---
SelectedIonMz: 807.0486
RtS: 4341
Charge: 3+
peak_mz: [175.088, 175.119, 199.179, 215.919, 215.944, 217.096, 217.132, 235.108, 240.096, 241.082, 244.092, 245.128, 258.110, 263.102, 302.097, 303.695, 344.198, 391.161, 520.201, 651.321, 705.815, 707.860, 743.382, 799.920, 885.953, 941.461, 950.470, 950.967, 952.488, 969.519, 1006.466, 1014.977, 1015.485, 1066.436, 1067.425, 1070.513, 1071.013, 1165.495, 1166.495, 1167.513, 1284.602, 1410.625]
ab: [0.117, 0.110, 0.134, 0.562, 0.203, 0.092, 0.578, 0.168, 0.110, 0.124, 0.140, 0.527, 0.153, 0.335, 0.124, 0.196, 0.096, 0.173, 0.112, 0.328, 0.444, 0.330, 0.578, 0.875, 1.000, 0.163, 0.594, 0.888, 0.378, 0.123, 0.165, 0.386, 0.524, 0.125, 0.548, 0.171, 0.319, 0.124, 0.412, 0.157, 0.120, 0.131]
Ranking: {"FDQEEGDIALSNMPEINANRR": "99%"}
Formula: C100H159N31O37S | Mass error: +0.2 ppm | Backbone bonds with an ion: 10 of 20 | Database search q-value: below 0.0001 | Source protein: Aminopeptidase (IGS65_002615, A0AAX1K4D9) | Order not shown by the fragments: F1-D2, G6-D7, S11-M13, P14-R20
What each peak is: 175.119 = y1, 235.108 = a2, 240.096 = QE-H2O internal, 244.092 = DQ internal, 258.110 = QE internal, 263.102 = b2, 302.097 = EGD internal, 391.161 = b3, 520.201 = b4, 651.321 = y11++, 707.860 = y12++, 743.382 = y13++, 799.920 = y14++, 885.953 = y16++, 941.461 = y17-H2O++, 950.470 = y17++, 950.967 = y17++ isotope, 952.488 = y8-NH3, 969.519 = y8, 1006.466 = y18-NH3++, 1014.977 = y18++, 1015.485 = y18++ isotope, 1070.513 = y19-NH3++, 1071.013 = y19-NH3++ isotope, 1284.602 = y11-NH3

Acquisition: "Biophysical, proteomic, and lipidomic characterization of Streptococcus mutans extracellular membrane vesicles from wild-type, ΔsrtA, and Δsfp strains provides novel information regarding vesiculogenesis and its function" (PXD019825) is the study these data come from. Sample source (organism): Streptococcus mutans serotype C. Sample conditions: material: cytoplasmic membrane; medium: Terleckyj defined medium; genotype: sfp deletion. Proteins were digested with trypsin. Instrument | Q Exactive HF.